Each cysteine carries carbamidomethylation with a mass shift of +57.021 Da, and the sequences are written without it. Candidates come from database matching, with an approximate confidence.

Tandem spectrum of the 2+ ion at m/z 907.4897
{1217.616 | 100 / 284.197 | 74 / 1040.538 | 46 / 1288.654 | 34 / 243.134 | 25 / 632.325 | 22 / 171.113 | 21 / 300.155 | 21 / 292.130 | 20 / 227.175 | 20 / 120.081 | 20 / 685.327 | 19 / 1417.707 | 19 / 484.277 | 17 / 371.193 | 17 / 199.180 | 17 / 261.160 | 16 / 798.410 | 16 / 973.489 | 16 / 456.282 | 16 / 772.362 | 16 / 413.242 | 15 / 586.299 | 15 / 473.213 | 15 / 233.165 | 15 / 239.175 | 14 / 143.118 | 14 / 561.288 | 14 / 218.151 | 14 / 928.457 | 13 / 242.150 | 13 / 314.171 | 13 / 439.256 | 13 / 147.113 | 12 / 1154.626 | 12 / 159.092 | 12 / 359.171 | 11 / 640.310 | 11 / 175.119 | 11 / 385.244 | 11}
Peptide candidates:
  GLILEAPFNNLADEVAK | 99%
Modified residues: none; Intensity explained: 60%; Cleavages seen: 10 of 16; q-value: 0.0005
Peaks accounted for: 120.081 [F immonium], 143.118 [a2], 147.113 [y1], 171.113 [b2], 199.180 [internal LI-CO], 218.151 [y2], 227.175 [internal LI], 243.134 [internal LE], 284.197 [b3], 300.155 [internal LAD], 314.171 [internal LEA], 359.171 [internal PFN], 473.213 [internal PFNN], 561.288 [y5], 586.299 [internal PFNNL], 632.325 [y6], 973.489 [y9], 1217.616 [y11], 1288.654 [y12], 1417.707 [y13]

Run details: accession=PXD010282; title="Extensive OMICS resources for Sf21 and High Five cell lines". The study's record names Spodoptera frugiperda and Trichoplusia ni. Sample details: strain: Sf21; material: cells; extract: tryptic peptides, high pH reversed-phase prefractionated; method: MaxQuant Andromeda peak list, HCD FTMS. The protease here was trypsin. Fragment m/z values are singly charged equivalents where a charge could be assigned, and as recorded otherwise.